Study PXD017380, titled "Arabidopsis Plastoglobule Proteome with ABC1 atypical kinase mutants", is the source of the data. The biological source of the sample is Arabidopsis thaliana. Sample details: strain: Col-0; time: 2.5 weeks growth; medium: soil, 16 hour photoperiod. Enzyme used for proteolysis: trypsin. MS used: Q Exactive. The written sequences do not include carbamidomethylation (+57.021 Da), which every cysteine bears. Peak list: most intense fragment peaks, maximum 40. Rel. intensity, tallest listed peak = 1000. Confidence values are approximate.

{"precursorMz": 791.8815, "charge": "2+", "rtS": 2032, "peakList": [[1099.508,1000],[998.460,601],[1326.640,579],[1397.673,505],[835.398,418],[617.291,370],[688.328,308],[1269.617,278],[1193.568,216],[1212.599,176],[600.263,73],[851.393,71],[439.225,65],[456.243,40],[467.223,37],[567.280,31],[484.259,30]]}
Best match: no reliable match